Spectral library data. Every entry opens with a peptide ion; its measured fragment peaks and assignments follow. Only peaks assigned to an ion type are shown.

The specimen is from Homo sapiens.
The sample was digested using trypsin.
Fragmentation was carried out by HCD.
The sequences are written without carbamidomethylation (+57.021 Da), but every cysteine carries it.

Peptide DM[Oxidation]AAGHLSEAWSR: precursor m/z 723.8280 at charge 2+
110.072(16) "imm(H)"
158.093(3) "y1-NH3"
159.093(10) "imm(W)"
167.094(4) "internal GH-CO"
175.120(15) "y1"
183.114(5) "internal LS-H2O"
195.089(10) "internal GH"
199.073(20) "b2-CH4SO"
201.125(6) "internal LS"
223.157(4) "internal HL-CO"
245.127(4) "y2-NH3"
251.152(10) "internal HL"
262.152(13) "y2"
263.071(29) "b2"
266.126(7) "internal AGH"
270.110(18) "b3-CH4SO"
308.174(6) "internal GHL"
316.098(3) "b3-H2O"
334.109(28) "b3"
337.164(4) "internal AAGH"
398.171(5) "b5-CH4SO"
405.148(4) "b4"
431.207(4) "y3-NH3"
448.232(13) "y3"
493.249(10) "y8²⁺"
519.271(44) "y4"
521.762(6) "y9²⁺"
535.229(18) "b6-CH4SO"
557.279(4) "y10²⁺"
571.232(7) "a6"
592.802(6) "y11²⁺"
599.228(11) "b6"
630.304(5) "y5-H2O"
648.314(28) "y5"
691.829(19) "precursor-CH4SO²⁺"
712.311(8) "b7"
717.336(5) "y6-H2O"
735.346(100) "y6"
830.420(4) "y7-H2O"
848.431(71) "y7"
985.490(27) "y8"
1042.513(61) "y9"
1113.550(23) "y10"
1184.585(12) "y11"
Confidence: 99%

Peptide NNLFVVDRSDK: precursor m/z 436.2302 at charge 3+
120.081(77) "imm(F)"
129.102(18) "y1-H2O"
130.086(17) "y1-NH3"
147.113(22) "y1"
201.098(8) "a2"
212.067(26) "b2-NH3"
219.149(47) "internal FV-CO"
229.093(36) "b2"
233.165(24) "internal LF-CO"
247.145(17) "internal FV"
261.160(18) "internal LF"
325.151(10) "b3-NH3"
342.179(11) "b3"
360.188(37) "y6²⁺"
409.722(72) "y7²⁺"
483.257(64) "y8²⁺"
505.273(15) "y4"
539.798(13) "y9²⁺"
602.294(9) "y5-H2O"
620.300(41) "y5"
701.358(12) "y6-H2O"
719.369(100) "y6"
801.418(6) "y7-NH3"
818.438(55) "y7"
965.502(17) "y8"
Confidence: 99%